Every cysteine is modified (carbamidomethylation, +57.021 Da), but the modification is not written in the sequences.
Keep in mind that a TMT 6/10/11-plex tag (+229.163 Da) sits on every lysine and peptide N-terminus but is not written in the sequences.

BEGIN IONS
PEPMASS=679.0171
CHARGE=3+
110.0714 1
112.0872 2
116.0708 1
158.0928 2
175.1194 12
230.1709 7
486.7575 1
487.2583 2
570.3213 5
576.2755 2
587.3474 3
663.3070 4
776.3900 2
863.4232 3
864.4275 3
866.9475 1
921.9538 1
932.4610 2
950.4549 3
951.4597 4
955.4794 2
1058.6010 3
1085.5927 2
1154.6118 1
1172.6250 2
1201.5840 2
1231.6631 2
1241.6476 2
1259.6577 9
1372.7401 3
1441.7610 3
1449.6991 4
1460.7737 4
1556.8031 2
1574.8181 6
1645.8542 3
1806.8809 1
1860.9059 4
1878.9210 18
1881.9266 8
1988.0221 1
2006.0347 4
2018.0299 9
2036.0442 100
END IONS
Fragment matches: 175.12 y1 +R | 576.28 y5 | 663.31 y6 +S | 776.39 y7 +L | 863.42 y8 +S | 950.45 y9 +S | 587.35 b4 | 486.76 b8^2+ | 1085.59 b9 +L | 1172.63 b10 +S | 1259.66 b11 +S | 1372.74 b12 +L | 158.09 y1-17 | 570.32 b4-17 | 955.48 b8-17 | 1154.61 b10-18 | 1241.65 b11-18 | 1441.76 b13-18 | 1556.80 b14-17 | 921.95 b17-18^2+ | 1231.66 a11 | 112.09 imm(R-17) | 230.17 cleaved tag | 487.26 b8^2+ isotope | 864.43 y8 isotope
Top hit: GGSRPSSNLSSLSNASER
Certainty: high
PTMs: only the fixed ones | Chemical formula: C78[13C]4H140N27[15N]O32 | Calculated mass: 2034.0293 Da | Explained intensity: 31% | Bonds covered: 8 of 17 | Organism: Homo sapiens | Precursor neutral mass: 2034.029 Da | Order not fixed by the main ion series: G1-R4, P5-N8, N14-E17

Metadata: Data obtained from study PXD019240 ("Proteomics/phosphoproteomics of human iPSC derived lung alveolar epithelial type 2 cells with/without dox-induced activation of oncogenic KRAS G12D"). Organism of origin: Homo sapiens. Sample conditions: strain: iPSC line with NKX2-1 GFP and SFTPC tdTomato reporters; material: iPSC-derived alveolar epithelial type 2 cells; genotype: doxycycline-inducible KRAS G12D in AAVS1; extract: whole proteome; tmt mix: doxycycline vs vehicle. Protein digestion was performed with trypsin. The instrument in this experiment was Q Exactive HF-X. Fragment m/z values are singly charged equivalents where a charge could be assigned, and as recorded otherwise.